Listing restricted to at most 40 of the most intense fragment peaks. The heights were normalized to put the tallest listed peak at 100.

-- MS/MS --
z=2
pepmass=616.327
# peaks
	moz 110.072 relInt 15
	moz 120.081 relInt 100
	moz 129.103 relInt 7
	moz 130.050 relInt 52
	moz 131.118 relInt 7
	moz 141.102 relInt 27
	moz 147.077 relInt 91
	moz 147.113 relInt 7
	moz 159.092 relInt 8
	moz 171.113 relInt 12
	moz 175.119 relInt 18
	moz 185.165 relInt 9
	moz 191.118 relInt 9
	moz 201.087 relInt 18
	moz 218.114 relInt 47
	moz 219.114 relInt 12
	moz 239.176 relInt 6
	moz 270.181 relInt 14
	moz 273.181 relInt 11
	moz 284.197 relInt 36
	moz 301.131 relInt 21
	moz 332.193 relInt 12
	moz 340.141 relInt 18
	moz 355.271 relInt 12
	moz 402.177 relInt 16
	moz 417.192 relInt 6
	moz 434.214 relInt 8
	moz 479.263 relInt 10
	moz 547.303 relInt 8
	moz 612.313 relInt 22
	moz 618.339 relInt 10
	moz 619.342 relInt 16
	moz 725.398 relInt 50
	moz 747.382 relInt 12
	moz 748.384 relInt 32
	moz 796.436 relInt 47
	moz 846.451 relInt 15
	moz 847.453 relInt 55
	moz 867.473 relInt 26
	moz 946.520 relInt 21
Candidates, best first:
1. HYTPLLAAFAQ (very high)
Mods: none
Molecular formula: C59H86N14O15
Cleavages seen: 8 of 10
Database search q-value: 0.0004
Neutral mass: 1230.639 Da
Cleavage: one end was not made by the enzyme
Order not fixed by the main ion series: H1-Y2, P4-L5
Fragment matches: {"120.081": "imm F", "147.077": "y1", "130.050": "y1-NH3", "725.398": "b6", "218.114": "y2", "796.436": "b7", "867.473": "b8", "612.313": "b5", "301.131": "b2", "201.087": "y2-NH3", "402.177": "b3", "110.072": "imm H", "219.114": "internal AF", "191.118": "internal AF-CO"}

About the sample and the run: The study's record names Spodoptera frugiperda and Trichoplusia ni. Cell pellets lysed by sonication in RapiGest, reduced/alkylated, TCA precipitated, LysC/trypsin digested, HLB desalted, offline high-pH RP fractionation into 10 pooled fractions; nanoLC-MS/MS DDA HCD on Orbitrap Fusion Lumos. Conditions of this sample: strain: Sf21; material: cells; extract: tryptic peptides, high pH reversed-phase prefractionated; method: MaxQuant Andromeda peak list, HCD FTMS. The proteins had been digested by trypsin. Fragment m/z values are singly charged equivalents where a charge could be assigned, and as recorded otherwise.